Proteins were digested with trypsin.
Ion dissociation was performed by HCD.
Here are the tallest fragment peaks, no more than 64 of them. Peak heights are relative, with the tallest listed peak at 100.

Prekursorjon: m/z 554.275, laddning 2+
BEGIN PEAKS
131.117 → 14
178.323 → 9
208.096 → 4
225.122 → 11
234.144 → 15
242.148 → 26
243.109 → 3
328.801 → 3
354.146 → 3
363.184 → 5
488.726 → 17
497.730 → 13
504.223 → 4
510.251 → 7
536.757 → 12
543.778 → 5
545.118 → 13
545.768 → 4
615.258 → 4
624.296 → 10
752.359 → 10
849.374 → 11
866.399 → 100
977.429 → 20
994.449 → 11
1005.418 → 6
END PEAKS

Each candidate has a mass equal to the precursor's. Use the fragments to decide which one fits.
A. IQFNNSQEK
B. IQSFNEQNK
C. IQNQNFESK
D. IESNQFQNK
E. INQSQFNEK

Final answer: C, IQNQNFESK.

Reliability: 0.99
Annotated peaks:
  225.122 b2-NH3
  234.144 y2
  242.148 b2
  243.109 int QN
  363.184 y3
  488.726 y8-H2O^2+
  497.730 y8^2+
  510.251 y4
  545.768 precursor-NH3^2+
  624.296 y5
  752.359 y6
  849.374 y7-NH3
  866.399 y7
  977.429 y8-NH3
  994.449 y8